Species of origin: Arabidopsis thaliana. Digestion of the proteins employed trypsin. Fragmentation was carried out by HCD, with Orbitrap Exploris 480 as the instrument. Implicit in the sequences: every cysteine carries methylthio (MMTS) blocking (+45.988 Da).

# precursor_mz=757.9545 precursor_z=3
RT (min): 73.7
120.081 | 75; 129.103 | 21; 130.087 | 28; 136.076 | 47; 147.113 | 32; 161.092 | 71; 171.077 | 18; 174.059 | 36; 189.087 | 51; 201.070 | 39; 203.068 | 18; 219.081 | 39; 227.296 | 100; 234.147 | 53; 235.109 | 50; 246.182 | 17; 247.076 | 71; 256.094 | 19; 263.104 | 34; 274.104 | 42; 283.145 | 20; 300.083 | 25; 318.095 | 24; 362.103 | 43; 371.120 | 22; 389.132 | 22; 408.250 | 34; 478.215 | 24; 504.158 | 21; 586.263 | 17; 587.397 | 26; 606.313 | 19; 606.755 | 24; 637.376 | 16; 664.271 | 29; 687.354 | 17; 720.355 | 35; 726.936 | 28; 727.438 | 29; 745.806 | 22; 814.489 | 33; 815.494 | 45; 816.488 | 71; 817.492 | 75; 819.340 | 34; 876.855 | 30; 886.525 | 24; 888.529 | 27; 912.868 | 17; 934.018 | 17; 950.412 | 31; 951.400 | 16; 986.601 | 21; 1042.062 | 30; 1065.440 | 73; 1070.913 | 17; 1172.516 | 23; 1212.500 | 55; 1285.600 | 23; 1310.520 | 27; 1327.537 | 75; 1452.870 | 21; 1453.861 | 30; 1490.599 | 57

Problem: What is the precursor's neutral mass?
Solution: The value is 2270.842 Da, the product of (m/z − 1.00728) and 3.

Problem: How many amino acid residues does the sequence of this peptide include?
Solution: 19 residues long.

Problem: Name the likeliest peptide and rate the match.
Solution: MDDSADFYDFDDDNKDESK [secure]

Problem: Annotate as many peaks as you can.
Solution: y11 (1327.537) | F immonium (120.081) | y9 (1065.440) | b2 (247.076) | y12 (1490.599) | y10 (1212.500) | y2 (234.147) | internal DF-CO (235.109) | Y immonium (136.076) | b3 (362.103) | internal DSA (274.104) | a2 (219.081) | y6 (720.355) | y13^2 (819.340) | internal DF (263.104) | y1 (147.113) | y8 (950.412) | y14^2 (876.855) | y11^2 (664.271) | y1-NH3 (130.087) | y11-NH3 (1310.520) | internal DDS-H2O (300.083) | internal DDS (318.095) | y4 (478.215) | y10^2 (606.755) | y12^2 (745.806) | internal DDSA (389.132) | y1-H2O (129.103) | internal DSA-H2O (256.094) | y5 (606.313) | internal DS (203.068) | y18^2 (1070.913)

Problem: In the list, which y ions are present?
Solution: y1, y2, y4, y5, y6, y8, y9, y10, y11, y12, y13, y14 and y18.

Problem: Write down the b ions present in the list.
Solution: b2 and b3.

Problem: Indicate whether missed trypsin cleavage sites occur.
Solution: 1, on the C-terminal side of K15.

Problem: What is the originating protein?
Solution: ISWI chromatin-remodeling complex ATPase CHR17 (CHR17, F4JY24), residues 714 to 732; the same sequence is also encoded elsewhere (other genes: 3).